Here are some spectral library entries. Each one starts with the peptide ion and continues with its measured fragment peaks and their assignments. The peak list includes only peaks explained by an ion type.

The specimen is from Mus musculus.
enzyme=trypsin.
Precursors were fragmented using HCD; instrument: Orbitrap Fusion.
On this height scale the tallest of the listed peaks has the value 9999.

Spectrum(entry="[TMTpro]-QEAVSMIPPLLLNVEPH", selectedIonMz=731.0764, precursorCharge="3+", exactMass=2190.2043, peaks={104.053: (3645, "imm(M)"), 110.071: (760, "imm(H)"), 156.077: (3608, "y(1)"), 183.149: (1243, "internal IP-CO"), 211.144: (1698, "internal IP"), 235.120: (3257, "y(2)-H2O"), 253.130: (6552, "y(2)"), 305.216: (823, "cleaved tag"), 308.198: (2329, "internal IPP"), 324.229: (1261, "internal PLL"), 364.162: (800, "y(3)-H2O"), 421.282: (2700, "internal IPPL"), 433.274: (2036, "b(1)"), 534.327: (623, "a(2)"), 534.367: (1535, "internal PPLLL"), 562.318: (5800, "b(2)"), 564.825: (2551, "y(10)++"), 595.285: (943, "y(5)"), 633.355: (7450, "b(3)"), 648.409: (2478, "internal PPLLLN"), 708.367: (676, "y(6)"), 801.446: (9999, "b(5)-H2O"), 819.456: (9843, "b(5)"), 922.501: (1567, "a(6)"), 932.485: (3916, "b(6)-H2O"), 950.497: (4934, "b(6)"), 1031.592: (1194, "y(9)"), 1063.581: (1720, "b(7)"), 1128.645: (4357, "y(10)")})
Probability correct: 99%

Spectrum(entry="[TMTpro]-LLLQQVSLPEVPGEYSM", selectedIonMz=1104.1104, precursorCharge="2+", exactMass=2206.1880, peaks={136.076: (2394, "imm(Y)"), 284.125: (8053, "internal PGE"), 418.299: (5743, "b(1)"), 447.189: (3470, "internal PGEY"), 531.385: (7049, "b(2)"), 644.464: (4519, "b(3)"), 683.271: (9999, "y(6)"), 772.529: (4091, "b(4)"), 900.583: (7294, "b(5)"), 999.654: (3754, "b(6)"), 1068.676: (4764, "b(7)-H2O"), 1086.688: (2894, "b(7)"), 1181.758: (5988, "b(8)-H2O")})
Probability correct: 90%

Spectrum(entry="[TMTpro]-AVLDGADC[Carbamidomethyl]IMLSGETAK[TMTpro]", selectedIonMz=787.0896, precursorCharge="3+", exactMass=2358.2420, peaks={244.093: (1512, "internal DGA"), 359.119: (1451, "internal DGAD"), 376.253: (1131, "b(1)"), 451.322: (9999, "y(1)"), 475.324: (3230, "b(2)"), 522.359: (4269, "y(2)"), 588.405: (3815, "b(3)"), 623.407: (2918, "y(3)"), 703.433: (3468, "b(4)"), 752.448: (2065, "y(4)"), 760.452: (4067, "b(5)"), 809.472: (3988, "y(5)"), 831.493: (3139, "b(6)"), 896.504: (5687, "y(6)"), 946.519: (5153, "b(7)"), 1106.550: (5519, "b(8)"), 1140.625: (1217, "y(8)")})
Probability correct: 99%